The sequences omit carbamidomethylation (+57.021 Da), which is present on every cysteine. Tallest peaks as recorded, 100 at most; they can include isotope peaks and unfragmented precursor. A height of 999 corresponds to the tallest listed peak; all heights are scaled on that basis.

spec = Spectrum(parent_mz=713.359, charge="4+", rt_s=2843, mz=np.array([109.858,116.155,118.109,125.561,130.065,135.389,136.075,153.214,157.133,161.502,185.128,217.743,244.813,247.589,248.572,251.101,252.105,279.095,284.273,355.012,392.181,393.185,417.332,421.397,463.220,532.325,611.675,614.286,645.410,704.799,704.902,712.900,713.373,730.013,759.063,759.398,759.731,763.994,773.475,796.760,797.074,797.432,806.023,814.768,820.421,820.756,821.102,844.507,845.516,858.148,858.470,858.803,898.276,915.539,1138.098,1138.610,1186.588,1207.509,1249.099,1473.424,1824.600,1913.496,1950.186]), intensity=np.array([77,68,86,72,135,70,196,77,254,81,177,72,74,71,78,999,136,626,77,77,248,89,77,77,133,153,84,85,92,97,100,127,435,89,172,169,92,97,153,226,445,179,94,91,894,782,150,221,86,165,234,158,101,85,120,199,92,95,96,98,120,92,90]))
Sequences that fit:
- DYIALNEDLRSWTAADTAAQITQRK - 0.90
Calculated mass: 2849.4308 Da | Bonds covered: 9 of 24 | Neutral mass: 2849.407 Da | Order taken from the database: D1-Y2, N6-T17, T22-K25
Assignments: 532.325 = y4, 645.410 = y5, 773.475 = y6, 844.507 = y7, 915.539 = y8, 1138.098 = y20++, 759.063 = y20+++, 796.760 = y21+++, 820.421 = y22+++, 279.095 = b2, 392.181 = b3, 463.220 = b4, 1186.588 = b10-NH3, 251.101 = a2, 713.373 = p++++, 185.128 = int. IA, 136.075 = immonium Y, 252.105 = a2 isotope, 393.185 = b3 isotope, 759.398 = y20+++ isotope, 759.731 = y20+++ 2nd isotope, 820.756 = y22+++ isotope, 845.516 = y7 isotope

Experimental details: The sample derives from Homo sapiens. The digest was prepared with trypsin. Fragmented by HCD.